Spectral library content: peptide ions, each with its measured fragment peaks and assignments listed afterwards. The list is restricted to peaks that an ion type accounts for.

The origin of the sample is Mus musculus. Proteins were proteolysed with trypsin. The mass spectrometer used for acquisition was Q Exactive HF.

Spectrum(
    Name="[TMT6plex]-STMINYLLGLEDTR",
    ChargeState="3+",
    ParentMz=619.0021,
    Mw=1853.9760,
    peaks={102.056: (4, "imm(E)"), 112.087: (4, "imm(R-NH3)"), 136.076: (98, "imm(Y)"), 143.118: (7, "internal LG-CO"), 158.093: (9, "y1-NH3"), 171.113: (7, "internal LG"), 175.119: (18, "y1"), 228.135: (5, "internal IN"), 230.171: (13, "whole tag"), 259.141: (8, "y2-NH3"), 276.167: (88, "y2"), 317.203: (7, "b1"), 391.194: (7, "y3"), 418.250: (22, "b2"), 520.238: (6, "y4"), 521.297: (11, "a3"), 531.282: (4, "b3-H2O"), 549.291: (69, "b3"), 633.321: (6, "y5"), 634.380: (7, "a4"), 662.376: (44, "b4"), 690.343: (44, "y6"), 748.424: (10, "a5"), 776.419: (100, "b5"), 803.427: (31, "y7"), 911.487: (14, "a6"), 916.512: (7, "y8"), 939.483: (22, "b6")}
)
Confidence: 99%

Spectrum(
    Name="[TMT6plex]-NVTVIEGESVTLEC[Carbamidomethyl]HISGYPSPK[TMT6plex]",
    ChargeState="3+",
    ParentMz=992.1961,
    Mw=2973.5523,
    peaks={102.055: (6, "imm(E)"), 110.072: (60, "imm(H)"), 136.076: (5, "imm(Y)"), 187.072: (6, "internal EG"), 215.140: (8, "internal TL"), 223.156: (10, "internal HI-CO"), 230.170: (43, "whole tag"), 243.134: (6, "internal IE"), 251.150: (6, "internal HI"), 270.102: (6, "internal C[Carbamidomethyl]H-CO"), 298.097: (13, "internal C[Carbamidomethyl]H"), 344.213: (24, "b1"), 376.276: (14, "y1"), 411.182: (5, "internal C[Carbamidomethyl]HI"), 415.287: (11, "a2"), 443.285: (18, "b2"), 473.329: (100, "y2"), 544.330: (33, "b3"), 560.361: (11, "y3"), 615.403: (6, "a4"), 625.389: (9, "b4-H2O"), 643.398: (51, "b4"), 657.414: (79, "y4"), 756.482: (43, "b5"), 820.478: (8, "y5"), 877.500: (11, "y6"), 885.526: (34, "b6"), 942.546: (13, "b7"), 964.531: (35, "y7"), 1071.590: (21, "b8"), 1077.616: (9, "y8"), 1140.612: (12, "b9-H2O"), 1158.621: (16, "b9"), 1239.677: (7, "b10-H2O"), 1340.722: (7, "b11-H2O"), 1358.732: (7, "b11")}
)
Confidence: 99%